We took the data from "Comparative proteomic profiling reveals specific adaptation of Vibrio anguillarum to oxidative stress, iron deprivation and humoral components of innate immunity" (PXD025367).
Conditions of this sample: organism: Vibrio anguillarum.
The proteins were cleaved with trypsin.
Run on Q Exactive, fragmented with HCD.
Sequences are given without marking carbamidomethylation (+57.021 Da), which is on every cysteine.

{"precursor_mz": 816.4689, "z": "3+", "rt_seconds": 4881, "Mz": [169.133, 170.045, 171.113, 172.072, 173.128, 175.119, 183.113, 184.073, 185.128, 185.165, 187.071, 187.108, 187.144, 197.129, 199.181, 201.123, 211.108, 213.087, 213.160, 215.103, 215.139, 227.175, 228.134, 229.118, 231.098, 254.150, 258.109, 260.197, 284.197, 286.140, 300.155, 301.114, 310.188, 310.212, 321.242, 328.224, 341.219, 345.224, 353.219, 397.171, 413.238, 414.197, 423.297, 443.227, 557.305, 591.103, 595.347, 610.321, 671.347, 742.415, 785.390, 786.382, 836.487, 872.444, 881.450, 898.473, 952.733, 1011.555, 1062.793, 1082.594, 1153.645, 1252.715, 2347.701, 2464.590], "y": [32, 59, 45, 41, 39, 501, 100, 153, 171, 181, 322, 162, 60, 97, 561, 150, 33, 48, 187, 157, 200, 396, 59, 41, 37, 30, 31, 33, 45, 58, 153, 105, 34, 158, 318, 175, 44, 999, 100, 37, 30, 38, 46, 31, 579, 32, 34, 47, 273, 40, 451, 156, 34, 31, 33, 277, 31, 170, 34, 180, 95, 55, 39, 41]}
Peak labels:
y1 +R 175.119
y3 +GL 345.224
y5 +PD 557.305
y6 +N 671.347
y7 +N 785.390
y8 +L 898.473
y9 +I 1011.555
y10 +A 1082.594
b2 +LL 227.175
b3 +T 328.224
b11 1153.645
b12 +V 1252.715
y4-17 443.227
y8-17 881.450
b3-18 310.212
b4-18 423.297
b6-17 595.347
b8-18 836.487
a2 199.181
int(LG) 171.113
int(NG) 172.072
int(LA) 185.128
int(VL-28) 185.165
int(GE) 187.071
int(LT-28) 187.144
int(LT-18) 197.129
int(EV-28) 201.123
int(EV-18) 211.108
int(PD) 213.087
int(VL) 213.160
int(LT) 215.139
int(IN) 228.134
int(EV) 229.118
int(ILG) 284.197
int(GEV) 286.140
int(GEI) 300.155
int(NGE) 301.114
int(ILN) 341.219
int(GEIL) 413.238
int(INGE) 414.197
Ranking: {"LLTINGEILGEVLAILNNPDGLR": "99%"}
Monoisotopic mass: 2446.3795 Da | Explained intensity: 80% | Backbone bonds with an ion: 12 of 22 | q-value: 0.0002 | Order taken from the database: I4-E11, P19-D20, G21-L22